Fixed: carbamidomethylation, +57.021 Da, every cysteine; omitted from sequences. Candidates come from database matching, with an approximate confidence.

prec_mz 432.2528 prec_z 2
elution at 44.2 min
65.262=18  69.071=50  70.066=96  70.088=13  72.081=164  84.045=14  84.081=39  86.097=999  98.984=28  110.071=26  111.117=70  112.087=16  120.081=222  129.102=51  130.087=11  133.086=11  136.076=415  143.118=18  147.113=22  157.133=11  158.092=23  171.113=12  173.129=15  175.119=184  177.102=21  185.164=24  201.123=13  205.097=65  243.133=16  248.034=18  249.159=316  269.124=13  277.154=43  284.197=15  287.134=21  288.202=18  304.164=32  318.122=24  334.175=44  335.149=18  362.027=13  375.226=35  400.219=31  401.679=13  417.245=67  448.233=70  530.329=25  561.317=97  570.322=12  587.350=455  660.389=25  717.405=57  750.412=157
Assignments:
- y(1), 175.119
- y(2), 304.164
- y(3), 417.245
- y(4), 530.329
- y(5), 587.350
- y(6), 750.412
- b(2), 277.154
- b(3), 334.175
- y(1)-NH3, 158.092
- y(2)-NH3, 287.134
- y(3)-NH3, 400.219
- y(5)-NH3, 570.322
- a(2), 249.159
- internal GI-CO, 143.118
- internal GI, 171.113
- internal LE, 243.133
- internal GIL, 284.197
- Imm-E-H2O, 84.045
- Imm-L/I, 86.097
- Imm-R-NH3, 112.087
- Imm-Y, 136.076
Leading candidate: IYGILER
P(correct): 0.99
PTMs: none; Chemical formula: C40H66N10O11; Calculated monoisotopic mass: 862.4913 Da; Cleavages seen: 6 of 6; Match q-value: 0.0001; Precursor neutral mass: 862.491 Da; Residues the ladder does not order: none

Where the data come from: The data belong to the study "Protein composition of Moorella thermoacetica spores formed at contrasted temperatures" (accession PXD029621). Organism(s): Moorella thermoacetica ATCC 39073. Spores lysed by bead beating, proteins given a short SDS-PAGE migration and in-gel trypsin digestion; nanoLC C18 75-min gradient on a Q Exactive Plus, data-dependent HCD, label-free spectral counting. The sample was digested using trypsin. The mass spectrometer used was Exactive Plus, with HCD as the fragmentation method.